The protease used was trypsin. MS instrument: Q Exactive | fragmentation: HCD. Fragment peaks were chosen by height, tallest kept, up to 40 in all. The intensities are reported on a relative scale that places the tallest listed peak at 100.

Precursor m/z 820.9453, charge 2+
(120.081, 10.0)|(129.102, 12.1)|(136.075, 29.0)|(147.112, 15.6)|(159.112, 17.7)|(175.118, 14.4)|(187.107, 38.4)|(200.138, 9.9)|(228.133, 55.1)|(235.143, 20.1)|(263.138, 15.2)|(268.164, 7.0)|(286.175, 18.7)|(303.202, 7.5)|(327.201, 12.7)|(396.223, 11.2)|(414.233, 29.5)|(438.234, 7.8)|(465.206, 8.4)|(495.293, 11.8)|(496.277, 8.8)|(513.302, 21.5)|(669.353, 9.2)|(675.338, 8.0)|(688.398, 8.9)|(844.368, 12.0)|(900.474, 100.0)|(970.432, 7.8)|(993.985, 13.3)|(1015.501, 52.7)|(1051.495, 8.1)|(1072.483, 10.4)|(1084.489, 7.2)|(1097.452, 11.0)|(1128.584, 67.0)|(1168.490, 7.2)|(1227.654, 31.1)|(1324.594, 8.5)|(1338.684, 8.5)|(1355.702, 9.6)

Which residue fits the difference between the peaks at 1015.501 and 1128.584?
Spacing 113.083 -> leucine or isoleucine (L/I), residue mass 113.084.

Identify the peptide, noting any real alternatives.
SVVQVLDPDQTQALK - 0.99

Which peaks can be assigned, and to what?
  147.112 y1
  688.398 y6
  900.474 y8
  1015.501 y9
  1128.584 y10
  1227.654 y11
  1355.702 y12
  187.107 b2
  286.175 b3
  414.233 b4
  513.302 b5
  129.102 y1-H2O
  1338.684 y12-NH3
  669.353 y12-H2O^2
  268.164 b3-H2O
  396.223 b4-H2O
  495.293 b5-H2O
  496.277 b5-NH3
  159.112 a2
  200.138 int VQ-CO
  228.133 int VQ
  327.201 int VVQ

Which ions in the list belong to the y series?
y1, y6, y8, y9, y10, y11 and y12.

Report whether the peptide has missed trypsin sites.
None.